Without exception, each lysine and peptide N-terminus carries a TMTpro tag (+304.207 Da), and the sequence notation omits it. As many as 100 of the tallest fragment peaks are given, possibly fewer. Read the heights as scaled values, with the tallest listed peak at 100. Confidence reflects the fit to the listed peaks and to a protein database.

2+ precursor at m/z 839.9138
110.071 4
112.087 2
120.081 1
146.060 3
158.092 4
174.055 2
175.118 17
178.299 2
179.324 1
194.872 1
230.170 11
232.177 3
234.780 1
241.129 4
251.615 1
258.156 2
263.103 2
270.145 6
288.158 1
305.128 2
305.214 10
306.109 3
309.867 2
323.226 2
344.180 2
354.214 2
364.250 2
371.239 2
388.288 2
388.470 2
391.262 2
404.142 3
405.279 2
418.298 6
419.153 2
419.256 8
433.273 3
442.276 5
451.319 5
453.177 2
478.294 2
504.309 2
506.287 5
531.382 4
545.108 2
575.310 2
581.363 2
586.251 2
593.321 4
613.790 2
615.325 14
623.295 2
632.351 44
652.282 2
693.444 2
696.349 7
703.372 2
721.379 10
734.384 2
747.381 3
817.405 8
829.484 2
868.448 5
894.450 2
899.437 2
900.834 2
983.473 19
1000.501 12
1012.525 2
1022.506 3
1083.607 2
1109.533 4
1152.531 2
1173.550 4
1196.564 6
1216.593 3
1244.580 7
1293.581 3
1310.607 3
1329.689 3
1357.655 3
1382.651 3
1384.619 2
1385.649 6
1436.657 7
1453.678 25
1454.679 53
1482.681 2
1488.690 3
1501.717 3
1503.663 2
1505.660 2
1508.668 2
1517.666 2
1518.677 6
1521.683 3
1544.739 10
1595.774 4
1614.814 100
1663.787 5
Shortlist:
1) NSSQFDW[+3.9949]ALM[+15.9949]R - 0.85
Modifications: oxidation to kynurenine on W7 and oxidation on M10 | Chemical formula: C66[13C]7H112N18[15N]2O23S | Share of listed intensity explained: 33% | Backbone bonds with an ion: 10 of 10 | Protein: Leucine-rich PPR motif-containing protein, mitochondrial (Lrpprc, Q6PB66) | Protein's organism: Mus musculus | Observed mass: 1677.813 Da | Order not fixed by the main ion series: none
Marked peaks:
| m/z | ion |
|---|---|
| 175.118 | y1 |
| 696.349 | y5 |
| 419.256 | b1 |
| 506.287 | b2 |
| 593.321 | b3 |
| 721.379 | b4 |
| 868.448 | b5 |
| 983.473 | b6 |
| 1173.550 | b7 |
| 1244.580 | b8 |
| 1357.655 | b9 |
| 158.092 | y1-NH3 |
| 258.156 | y2-CH4SO |
| 305.128 | y2-NH3 |
| 371.239 | y3-CH4SO |
| 442.276 | y4-CH4SO |
| 632.351 | y5-CH4SO |
| 747.381 | y6-CH4SO |
| 894.450 | y7-CH4SO |
| 1022.506 | y8-CH4SO |
| 1109.533 | y9-CH4SO |
| 1196.564 | y10-CH4SO |
| 575.310 | b3-H2O |
| 703.372 | b4-H2O |
| 391.262 | a1 |
| 478.294 | a2 |
| 1216.593 | a8 |
| 112.087 | Imm-R-NH3 |
| 120.081 | Imm-F |
| 305.214 | intact tag |

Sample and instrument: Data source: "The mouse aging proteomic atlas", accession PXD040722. The biological material was derived from Mus musculus. The sample: strain: C57BL/6J; genotype: wild type; mixed in run: ages 6, 15, 24 and 30 months. The peptides come from proteins digested with trypsin. Instrument used: Orbitrap Fusion Lumos.